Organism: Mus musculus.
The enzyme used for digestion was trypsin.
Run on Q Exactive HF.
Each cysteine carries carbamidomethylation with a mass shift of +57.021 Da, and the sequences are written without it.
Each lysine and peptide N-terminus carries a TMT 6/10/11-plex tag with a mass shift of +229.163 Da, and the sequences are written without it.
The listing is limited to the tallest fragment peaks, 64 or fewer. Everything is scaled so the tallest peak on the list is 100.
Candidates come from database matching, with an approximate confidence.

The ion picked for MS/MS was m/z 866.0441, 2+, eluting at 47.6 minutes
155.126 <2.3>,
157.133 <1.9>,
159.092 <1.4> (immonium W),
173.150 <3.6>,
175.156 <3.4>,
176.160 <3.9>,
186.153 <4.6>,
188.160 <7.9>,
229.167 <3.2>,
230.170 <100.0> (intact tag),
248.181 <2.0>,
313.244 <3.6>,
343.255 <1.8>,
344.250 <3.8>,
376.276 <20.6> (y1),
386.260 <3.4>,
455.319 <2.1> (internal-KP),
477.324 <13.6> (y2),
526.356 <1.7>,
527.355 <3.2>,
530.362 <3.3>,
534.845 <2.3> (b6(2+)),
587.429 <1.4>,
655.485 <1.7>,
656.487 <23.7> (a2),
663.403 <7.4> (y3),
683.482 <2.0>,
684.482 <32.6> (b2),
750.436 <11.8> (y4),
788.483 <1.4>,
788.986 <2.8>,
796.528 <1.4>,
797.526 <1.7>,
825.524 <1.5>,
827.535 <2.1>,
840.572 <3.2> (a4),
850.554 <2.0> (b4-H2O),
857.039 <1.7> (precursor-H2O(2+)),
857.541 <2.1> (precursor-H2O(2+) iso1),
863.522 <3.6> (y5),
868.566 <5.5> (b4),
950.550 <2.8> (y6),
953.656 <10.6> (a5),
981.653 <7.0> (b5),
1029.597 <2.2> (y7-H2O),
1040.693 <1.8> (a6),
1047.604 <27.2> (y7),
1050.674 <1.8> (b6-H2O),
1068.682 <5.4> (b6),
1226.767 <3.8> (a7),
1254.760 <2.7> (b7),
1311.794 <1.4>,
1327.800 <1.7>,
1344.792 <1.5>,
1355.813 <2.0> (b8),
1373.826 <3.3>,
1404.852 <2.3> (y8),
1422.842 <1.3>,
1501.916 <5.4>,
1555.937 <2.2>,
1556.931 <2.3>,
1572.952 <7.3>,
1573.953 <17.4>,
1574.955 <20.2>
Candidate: PKPSISWTK
Est. probability: 99%
Modifications: only the fixed ones | Molecular formula: C73[13C]12H138N15[15N]3O19 | Precursor error: +2.1 ppm | Explained intensity: 69% | Bonds covered: 8 of 8 | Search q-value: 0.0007 | Stretches of unproven order: none